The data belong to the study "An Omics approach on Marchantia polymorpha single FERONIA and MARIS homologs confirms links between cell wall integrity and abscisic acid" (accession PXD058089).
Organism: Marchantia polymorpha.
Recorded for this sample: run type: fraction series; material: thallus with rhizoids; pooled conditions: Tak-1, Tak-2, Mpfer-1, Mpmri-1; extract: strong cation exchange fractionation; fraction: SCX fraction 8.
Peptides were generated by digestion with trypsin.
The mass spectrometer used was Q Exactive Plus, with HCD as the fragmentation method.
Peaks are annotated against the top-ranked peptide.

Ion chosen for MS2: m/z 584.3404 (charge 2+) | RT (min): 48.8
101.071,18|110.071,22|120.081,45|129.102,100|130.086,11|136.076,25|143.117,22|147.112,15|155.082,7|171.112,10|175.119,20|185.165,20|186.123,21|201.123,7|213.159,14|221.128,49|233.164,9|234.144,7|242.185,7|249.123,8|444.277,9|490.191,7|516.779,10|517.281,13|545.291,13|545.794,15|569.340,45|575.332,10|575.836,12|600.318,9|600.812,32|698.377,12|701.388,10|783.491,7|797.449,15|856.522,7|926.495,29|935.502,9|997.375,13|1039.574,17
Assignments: 175.12 is y1 | 569.34 is y5 | 698.38 is y6 | 797.45 is y7 | 926.50 is y8 | 1039.57 is y9 | 242.19 is b2 | 575.33 is p-H2O(2+) | 575.84 is p-NH3(2+)
Proposed sequence: KLEVEPPLSR
Reliability: 99%
Explained intensity: 23% | Cleavages seen: 6 of 9 | Order not fixed by the main ion series: P6-S9